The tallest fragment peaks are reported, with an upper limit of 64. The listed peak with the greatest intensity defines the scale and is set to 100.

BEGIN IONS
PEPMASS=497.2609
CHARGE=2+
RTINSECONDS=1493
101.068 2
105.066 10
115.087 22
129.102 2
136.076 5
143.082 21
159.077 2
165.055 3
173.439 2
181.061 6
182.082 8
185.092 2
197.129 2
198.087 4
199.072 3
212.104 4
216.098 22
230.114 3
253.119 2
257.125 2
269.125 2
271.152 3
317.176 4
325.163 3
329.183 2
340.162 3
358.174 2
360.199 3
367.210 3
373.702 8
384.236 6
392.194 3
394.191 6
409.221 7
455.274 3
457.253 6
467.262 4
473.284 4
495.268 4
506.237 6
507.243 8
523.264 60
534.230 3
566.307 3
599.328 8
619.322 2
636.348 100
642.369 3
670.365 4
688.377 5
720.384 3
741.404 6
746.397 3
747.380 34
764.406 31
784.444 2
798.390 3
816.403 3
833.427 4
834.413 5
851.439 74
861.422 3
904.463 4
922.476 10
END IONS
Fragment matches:
636.348 y5
851.439 y7
523.264 y4
747.380 y6-17
764.406 y6
216.098 internal-SQ
115.087 a2
143.082 b2
922.476 y8
182.082 y1
409.221 y3
384.236 internal-INR
506.237 y4-17
741.404 b7
834.413 y7-17
136.076 imm Y
198.087 internal-SQ-18
833.427 y7-18
904.463 y8-18
212.104 b3-18
340.162 b4-18
392.194 y3-17
271.152 internal-NR
230.114 b3
455.274 internal-INRA
253.119 y2
159.077 internal-AS
358.174 b4
329.183 internal-SQI
619.322 y5-17
What it could be:
* AASQINRAY, probability 99%
Modified residues: none
Chemical formula: C42H68N14O14
Calculated mass: 992.5039 Da
Share of listed intensity explained: 78%
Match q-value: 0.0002
Protein: ER membrane protein complex subunit 2 (EMC2, Q15006)
Protein's organism: Homo sapiens
Measured neutral mass: 992.507 Da

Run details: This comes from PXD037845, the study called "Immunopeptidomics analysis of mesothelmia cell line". The sample was sourced from Homo sapiens. Keep in mind that nobody digested this sample with a protease before measuring it. What were the spectra measured on? Orbitrap Fusion.